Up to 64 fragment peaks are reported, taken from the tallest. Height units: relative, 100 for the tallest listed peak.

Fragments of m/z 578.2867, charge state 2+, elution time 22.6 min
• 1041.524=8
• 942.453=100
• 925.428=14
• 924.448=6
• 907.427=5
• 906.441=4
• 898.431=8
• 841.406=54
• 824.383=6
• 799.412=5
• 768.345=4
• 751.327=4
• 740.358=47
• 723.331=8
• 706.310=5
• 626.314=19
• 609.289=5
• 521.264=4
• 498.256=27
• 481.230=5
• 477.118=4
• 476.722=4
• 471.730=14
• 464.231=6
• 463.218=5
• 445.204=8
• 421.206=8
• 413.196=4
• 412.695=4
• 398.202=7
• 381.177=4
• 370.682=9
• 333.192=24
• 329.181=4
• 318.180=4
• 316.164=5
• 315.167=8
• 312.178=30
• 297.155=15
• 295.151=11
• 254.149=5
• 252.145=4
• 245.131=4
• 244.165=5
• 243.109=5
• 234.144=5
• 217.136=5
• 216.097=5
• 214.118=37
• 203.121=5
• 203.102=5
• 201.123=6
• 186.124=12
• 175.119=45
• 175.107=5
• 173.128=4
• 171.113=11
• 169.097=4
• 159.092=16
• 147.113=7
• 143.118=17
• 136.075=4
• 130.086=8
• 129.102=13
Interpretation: [+43.0058]-AVTTNQWHR (prob. 99%)
Molecular formula: C49H74N18O15; Precursor error: +0.6 ppm; Cleavages seen: 8 of 8; Source protein: SEC23-interacting protein (SEC23IP, Q9Y6Y8); Protein's organism: Homo sapiens; Measured neutral mass: 1154.559 Da; Residues whose order the peaks leave open: none
Ions assigned: 175.119 is y1 +R, 312.178 is y2 +H, 498.256 is y3 +W, 626.314 is y4 +Q, 740.358 is y5 +N, 370.682 is y5 2+, 841.406 is y6 +T, 421.206 is y6 2+, 942.453 is y7 +T, 471.730 is y7 2+, 1041.524 is y8 +V, 521.264 is y8 2+, 214.118 is b2 +[+43.0058]-AV, 315.167 is b3 +T, 295.151 is y2-NH3, 481.230 is y3-NH3, 609.289 is y4-NH3, 723.331 is y5-NH3, 824.383 is y6-NH3, 412.695 is y6-NH3 2+, 924.448 is y7-H2O, 925.428 is y7-NH3, 463.218 is y7-NH3 2+, 297.155 is b3-H2O, 398.202 is b4-H2O, 186.124 is a2, 173.128 is VT-CO internal, 175.107 is TT-CO internal, 201.123 is VT internal, 203.102 is TT internal, 216.097 is TN internal, 243.109 is NQ internal, 445.204 is TTNQ internal, 159.092 is immonium W, 413.196 is y6-NH3 2+ isotope

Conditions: The sample was sourced from Homo sapiens. The sample: clinical group: histologically normal; time: adult; material: monocytes; extract: basic reversed-phase peptide fractionation; method: basic reversed-phase fractionation, LTQ Orbitrap Elite; fraction: 20. Proteins were digested with trypsin. The fragmentation method was HCD.